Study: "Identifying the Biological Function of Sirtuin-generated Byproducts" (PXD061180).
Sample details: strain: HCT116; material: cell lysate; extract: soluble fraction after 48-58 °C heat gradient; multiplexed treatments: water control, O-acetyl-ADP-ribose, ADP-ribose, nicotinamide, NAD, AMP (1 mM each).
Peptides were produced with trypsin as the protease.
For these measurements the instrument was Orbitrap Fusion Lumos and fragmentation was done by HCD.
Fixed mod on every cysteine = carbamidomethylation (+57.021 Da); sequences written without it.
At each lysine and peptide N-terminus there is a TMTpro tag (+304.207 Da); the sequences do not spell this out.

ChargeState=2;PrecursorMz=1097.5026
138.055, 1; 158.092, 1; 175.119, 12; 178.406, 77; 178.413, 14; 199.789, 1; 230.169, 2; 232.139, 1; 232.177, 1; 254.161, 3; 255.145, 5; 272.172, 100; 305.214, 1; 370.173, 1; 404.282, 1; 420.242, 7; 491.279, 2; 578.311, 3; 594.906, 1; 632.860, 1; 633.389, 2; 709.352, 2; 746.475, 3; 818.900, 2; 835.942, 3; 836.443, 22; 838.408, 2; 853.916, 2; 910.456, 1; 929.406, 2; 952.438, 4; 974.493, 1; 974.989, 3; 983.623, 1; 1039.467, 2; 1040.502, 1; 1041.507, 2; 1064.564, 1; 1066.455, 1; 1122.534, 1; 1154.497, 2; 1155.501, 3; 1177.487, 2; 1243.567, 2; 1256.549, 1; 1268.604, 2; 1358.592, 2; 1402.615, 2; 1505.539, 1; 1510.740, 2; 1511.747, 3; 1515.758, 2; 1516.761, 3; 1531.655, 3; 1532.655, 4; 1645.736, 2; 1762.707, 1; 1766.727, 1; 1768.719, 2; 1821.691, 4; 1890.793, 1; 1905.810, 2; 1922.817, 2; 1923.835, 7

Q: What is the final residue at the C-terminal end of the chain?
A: Arginine, i.e. R.

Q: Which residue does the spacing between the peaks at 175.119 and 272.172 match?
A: That is a gap of 97.053, so it matches proline (P) (residue mass 97.053).

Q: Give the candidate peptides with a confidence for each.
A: DASMQDSDTFEIYDPR
Estimated probability: 0.99

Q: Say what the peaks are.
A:
| m/z | ion |
|---|---|
| 272.172 | y2 |
| 175.119 | y1 |
| 420.242 | b1 |
| 255.145 | y2-17 |
| 952.438 | b6 |
| 1532.655 | b11 isotope |
| 1531.655 | b11 |
| 578.311 | b3 |
| 254.161 | y2-18 |
| 1155.501 | b8 isotope |
| 1154.497 | b8 |
| 491.279 | b2 |
| 709.352 | b4 |
| 1039.467 | b7 |
| 1402.615 | b10 |
| 1922.817 | b14 |
| 1905.810 | b14-17 |
| 305.214 | cleaved tag |
| 370.173 | y3-17 |
| 1040.502 | y8 |
| 158.092 | y1-17 |

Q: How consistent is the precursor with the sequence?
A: By calculation the m/z is 1097.5001, which means an error of +2.3 ppm.

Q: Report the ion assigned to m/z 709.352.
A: What appears at m/z 709.352 is b4, namely the first 4 residues (DASM), charge 1+.

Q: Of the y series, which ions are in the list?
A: y1, y2 and y8.

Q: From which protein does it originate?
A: Spliceosome-associated protein CWC27 homolog (CWC27, Q6UX04), residues 435 to 450.